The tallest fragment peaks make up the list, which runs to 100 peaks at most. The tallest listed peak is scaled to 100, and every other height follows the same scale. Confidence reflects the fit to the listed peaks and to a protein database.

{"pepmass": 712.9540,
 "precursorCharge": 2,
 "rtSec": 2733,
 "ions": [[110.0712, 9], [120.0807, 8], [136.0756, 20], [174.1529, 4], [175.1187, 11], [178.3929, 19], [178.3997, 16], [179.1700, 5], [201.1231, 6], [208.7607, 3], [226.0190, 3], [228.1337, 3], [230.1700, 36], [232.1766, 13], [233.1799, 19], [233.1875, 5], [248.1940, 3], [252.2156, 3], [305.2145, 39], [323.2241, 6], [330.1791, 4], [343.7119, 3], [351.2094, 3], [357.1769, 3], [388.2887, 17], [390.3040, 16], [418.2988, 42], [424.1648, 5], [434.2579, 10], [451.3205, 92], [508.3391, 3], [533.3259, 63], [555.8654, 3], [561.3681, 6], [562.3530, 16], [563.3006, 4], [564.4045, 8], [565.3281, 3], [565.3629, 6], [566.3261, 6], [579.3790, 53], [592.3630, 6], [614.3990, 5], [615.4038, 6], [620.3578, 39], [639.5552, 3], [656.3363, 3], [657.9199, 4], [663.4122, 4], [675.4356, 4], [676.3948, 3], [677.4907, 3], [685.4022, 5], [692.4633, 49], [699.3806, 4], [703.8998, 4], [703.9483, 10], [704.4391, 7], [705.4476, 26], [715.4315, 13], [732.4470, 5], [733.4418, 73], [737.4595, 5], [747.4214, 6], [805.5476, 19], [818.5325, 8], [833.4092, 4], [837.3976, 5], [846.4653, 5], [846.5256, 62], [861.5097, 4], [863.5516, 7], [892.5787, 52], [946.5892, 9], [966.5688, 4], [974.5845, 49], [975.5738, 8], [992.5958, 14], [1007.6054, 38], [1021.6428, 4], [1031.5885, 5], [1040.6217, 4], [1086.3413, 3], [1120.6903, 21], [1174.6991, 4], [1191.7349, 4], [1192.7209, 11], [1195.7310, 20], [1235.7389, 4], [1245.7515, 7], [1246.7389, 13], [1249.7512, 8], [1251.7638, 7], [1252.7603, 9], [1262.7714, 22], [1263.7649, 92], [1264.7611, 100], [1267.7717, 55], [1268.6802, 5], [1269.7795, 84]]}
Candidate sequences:
  (+304.21)-LDSLLQK(+304.21), 30%
  (+304.21)-LDSILQK(+304.21), 30%
  (+304.21)-IDSLIQK(+304.21), 30%
Leucine and isoleucine cannot be told apart here.
Observed mass: 1423.893 Da
What each peak is, assuming the first: 201.1231 -> internal SL; 305.2145 -> cleaved tag; 390.3040 -> a_1; 418.2988 -> b_1; 451.3205 -> y_1; 533.3259 -> b_2; 561.3681 -> y_2-18; 562.3530 -> y_2-17; 579.3790 -> y_2; 592.3630 -> a_3; 620.3578 -> b_3; 675.4356 -> y_3-17; 692.4633 -> y_3; 703.9483 -> precursor-18^2; 704.4391 -> precursor-17^2; 705.4476 -> a_4; 715.4315 -> b_4-18; 733.4418 -> b_4; 805.5476 -> y_4; 818.5325 -> a_5; 846.5256 -> b_5; 892.5787 -> y_5; 946.5892 -> a_6; 974.5845 -> b_6; 1007.6054 -> y_6

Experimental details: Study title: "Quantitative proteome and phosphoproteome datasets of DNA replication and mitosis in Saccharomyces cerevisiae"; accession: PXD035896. This sample is of Saccharomyces cerevisiae origin. The study profiles proteome and phosphoproteome changes during S-phase progression and mitotic arrest in budding yeast. Triplicate cultures were synchronized in G1 with alpha factor and released into fresh medium (harvested at 30 and 40 min, early and late S-phase) or into nocodazole (harvested at 90 min, mitotic arrest). Samples were multiplexed with TMT isobaric tags. The digest was prepared with trypsin. Fragmentation = HCD.